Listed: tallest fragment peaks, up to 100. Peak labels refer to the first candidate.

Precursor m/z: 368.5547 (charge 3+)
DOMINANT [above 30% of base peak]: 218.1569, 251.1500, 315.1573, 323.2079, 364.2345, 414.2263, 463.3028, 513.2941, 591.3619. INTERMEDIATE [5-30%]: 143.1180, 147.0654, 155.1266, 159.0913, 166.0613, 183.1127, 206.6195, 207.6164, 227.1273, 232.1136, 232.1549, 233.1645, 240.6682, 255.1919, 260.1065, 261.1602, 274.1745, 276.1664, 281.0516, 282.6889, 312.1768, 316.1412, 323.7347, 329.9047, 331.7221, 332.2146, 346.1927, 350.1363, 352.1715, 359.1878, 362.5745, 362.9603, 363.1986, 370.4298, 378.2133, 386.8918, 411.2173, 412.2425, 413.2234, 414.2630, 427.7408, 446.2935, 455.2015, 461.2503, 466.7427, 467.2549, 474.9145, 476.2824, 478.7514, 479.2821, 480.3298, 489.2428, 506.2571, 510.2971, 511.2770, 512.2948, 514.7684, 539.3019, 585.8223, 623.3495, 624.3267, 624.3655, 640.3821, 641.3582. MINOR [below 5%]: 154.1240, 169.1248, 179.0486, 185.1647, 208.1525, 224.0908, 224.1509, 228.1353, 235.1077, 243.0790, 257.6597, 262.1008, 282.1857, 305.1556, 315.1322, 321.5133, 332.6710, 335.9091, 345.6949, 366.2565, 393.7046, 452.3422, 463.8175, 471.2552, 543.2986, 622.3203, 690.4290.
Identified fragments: 155.1266 is y_1+, 207.6164 is y_3++, 228.1353 is internal VQ, 232.1136 is internal VC(+57.02)-CO, 232.1549 is b_4++, 251.1500 is b_2+, 260.1065 is internal VC(+57.02), 315.1573 is y_2+, 364.2345 is b_3+, 414.2263 is y_3+, 463.3028 is b_4+, 513.2941 is y_4+, 591.3619 is b_5+, 624.3267 is y_5-NH3+, 641.3582 is y_5+, 690.4290 is b_6+
Peptide: LHIVQVVC(+57.02)K(+8.01)
Assignment confidence: 99%
Modified residues: carbamidomethylation on C8 and a heavy SILAC label on K9
Molecular formula: C43[13C]6H86N12[15N]2O12S
Monoisotopic mass: 1102.6412 Da
Error: +0.9 ppm
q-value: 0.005
Taxon: Homo sapiens

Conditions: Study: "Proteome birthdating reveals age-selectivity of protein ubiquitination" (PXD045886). Taxonomy: Homo sapiens. The protein sample was treated with trypsin for digestion. The instrument in this experiment was Orbitrap Fusion Lumos; ions were fragmented by HCD.